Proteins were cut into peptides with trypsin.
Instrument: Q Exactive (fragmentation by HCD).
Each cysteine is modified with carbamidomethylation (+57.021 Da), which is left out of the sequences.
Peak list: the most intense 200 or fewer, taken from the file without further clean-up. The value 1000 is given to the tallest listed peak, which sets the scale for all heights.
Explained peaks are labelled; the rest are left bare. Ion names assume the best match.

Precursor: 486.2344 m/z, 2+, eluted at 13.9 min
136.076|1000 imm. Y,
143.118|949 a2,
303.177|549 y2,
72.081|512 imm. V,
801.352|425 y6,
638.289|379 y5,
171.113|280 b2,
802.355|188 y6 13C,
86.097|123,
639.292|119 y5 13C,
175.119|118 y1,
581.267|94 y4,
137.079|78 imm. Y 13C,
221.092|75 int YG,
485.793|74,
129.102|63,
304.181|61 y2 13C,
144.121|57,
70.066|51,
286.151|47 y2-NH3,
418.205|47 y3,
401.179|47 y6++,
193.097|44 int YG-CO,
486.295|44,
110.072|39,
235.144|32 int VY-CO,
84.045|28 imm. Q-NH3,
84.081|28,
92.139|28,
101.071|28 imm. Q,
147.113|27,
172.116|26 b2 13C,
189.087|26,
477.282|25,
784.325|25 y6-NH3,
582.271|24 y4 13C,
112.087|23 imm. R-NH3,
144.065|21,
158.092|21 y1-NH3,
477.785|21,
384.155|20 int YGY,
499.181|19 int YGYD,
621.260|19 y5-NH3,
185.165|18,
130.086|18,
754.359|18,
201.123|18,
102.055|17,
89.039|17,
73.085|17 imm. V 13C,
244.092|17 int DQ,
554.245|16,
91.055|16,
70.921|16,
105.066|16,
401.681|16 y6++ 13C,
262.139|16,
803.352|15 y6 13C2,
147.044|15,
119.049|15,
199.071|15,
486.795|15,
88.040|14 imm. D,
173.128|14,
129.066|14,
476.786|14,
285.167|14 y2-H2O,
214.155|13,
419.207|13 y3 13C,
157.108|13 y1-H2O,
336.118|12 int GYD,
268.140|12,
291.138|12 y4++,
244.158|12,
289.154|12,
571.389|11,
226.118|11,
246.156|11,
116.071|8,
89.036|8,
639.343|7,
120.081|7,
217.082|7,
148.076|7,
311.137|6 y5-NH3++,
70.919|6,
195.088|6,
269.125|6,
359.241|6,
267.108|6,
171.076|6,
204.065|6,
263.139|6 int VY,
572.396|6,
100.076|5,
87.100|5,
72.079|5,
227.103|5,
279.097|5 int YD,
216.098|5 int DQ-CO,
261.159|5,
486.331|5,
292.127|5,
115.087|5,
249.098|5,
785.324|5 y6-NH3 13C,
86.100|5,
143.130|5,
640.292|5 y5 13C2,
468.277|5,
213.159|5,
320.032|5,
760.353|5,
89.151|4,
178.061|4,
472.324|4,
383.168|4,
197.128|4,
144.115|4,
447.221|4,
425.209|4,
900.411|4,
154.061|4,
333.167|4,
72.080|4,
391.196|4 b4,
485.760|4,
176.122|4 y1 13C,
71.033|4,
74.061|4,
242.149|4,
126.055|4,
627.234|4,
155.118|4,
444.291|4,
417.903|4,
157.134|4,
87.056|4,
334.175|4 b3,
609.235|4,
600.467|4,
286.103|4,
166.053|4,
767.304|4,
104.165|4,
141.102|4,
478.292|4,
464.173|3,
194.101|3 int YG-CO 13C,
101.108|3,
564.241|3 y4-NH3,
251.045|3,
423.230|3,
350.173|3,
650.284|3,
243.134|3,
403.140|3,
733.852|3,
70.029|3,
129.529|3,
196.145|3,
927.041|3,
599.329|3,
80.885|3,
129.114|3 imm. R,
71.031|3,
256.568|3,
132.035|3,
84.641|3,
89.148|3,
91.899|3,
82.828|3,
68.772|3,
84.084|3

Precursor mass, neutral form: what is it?
It comes to 970.454 Da, via (m/z − 1.00728) × 2.

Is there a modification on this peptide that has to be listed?
Nope.

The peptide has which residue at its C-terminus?
Arginine [R].

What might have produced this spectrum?
AVYGYDQR - 99%

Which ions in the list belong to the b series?
b2, b3 and b4.

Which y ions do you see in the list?
y1, y2, y3, y4, y5 and y6.

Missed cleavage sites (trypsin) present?
None were missed.

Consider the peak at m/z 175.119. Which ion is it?
What appears at m/z 175.119 is y1, namely the last residue (R), charge 1+.